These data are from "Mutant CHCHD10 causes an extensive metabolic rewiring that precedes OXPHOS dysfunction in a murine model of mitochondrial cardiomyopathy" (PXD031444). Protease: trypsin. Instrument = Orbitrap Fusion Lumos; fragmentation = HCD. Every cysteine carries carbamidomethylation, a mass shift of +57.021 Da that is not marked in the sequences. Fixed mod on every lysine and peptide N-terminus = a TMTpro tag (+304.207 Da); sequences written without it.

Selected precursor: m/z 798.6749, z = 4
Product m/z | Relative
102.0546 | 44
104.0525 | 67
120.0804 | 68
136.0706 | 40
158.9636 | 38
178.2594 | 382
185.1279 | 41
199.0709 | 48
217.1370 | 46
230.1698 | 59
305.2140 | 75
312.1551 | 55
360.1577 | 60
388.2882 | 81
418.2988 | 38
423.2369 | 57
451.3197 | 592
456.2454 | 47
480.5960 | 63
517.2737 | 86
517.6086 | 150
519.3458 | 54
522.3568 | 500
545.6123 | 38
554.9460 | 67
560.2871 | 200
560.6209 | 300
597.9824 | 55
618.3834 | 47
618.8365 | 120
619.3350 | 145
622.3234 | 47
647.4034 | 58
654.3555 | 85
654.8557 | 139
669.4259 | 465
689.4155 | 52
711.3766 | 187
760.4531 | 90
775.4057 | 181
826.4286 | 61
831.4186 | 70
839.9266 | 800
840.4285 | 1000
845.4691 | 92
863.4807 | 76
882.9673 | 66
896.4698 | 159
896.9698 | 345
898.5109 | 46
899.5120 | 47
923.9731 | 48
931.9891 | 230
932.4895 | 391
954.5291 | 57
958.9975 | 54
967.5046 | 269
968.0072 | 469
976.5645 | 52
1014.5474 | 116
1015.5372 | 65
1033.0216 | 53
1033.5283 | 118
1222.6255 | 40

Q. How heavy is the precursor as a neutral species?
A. Applying (m/z − 1.00728) × 4 yields 3190.670 Da.

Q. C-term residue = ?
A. K, lysine.

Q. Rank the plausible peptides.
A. ALEAAHGPGQANQEIAAMIDTEFAK, 99%

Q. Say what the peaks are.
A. 102.0546 immonium E, 104.0525 immonium M, 120.0804 immonium F, 185.1279 int(IA), 305.2140 cleaved tag, 360.1577 int(MID), 451.3197 y1, 522.3568 y2, 618.3834 b3, 618.8365 b10++, 619.3350 b10++ 13C, 654.3555 b11++, 669.4259 y3, 689.4155 b4, 711.3766 b12++, 760.4531 b5, 775.4057 b13++, 831.4186 b14-NH3++, 839.9266 b14++, 840.4285 b14++ 13C, 896.4698 b15++, 899.5120 y5, 931.9891 b16++, 932.4895 b16++ 13C, 954.5291 b7, 958.9975 b17-NH3++, 967.5046 b17++, 968.0072 b17++ 13C, 1014.5474 y6, 1033.0216 b18++, 1033.5283 y16-H2O++

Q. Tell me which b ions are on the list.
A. b3, b4, b5, b7, b10, b11, b12, b13, b14, b15, b16, b17 and b18.

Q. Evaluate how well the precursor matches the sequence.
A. The expected m/z is 798.6717, making the error +4.0 ppm.

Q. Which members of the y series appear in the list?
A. y1, y2, y3, y5 and y6.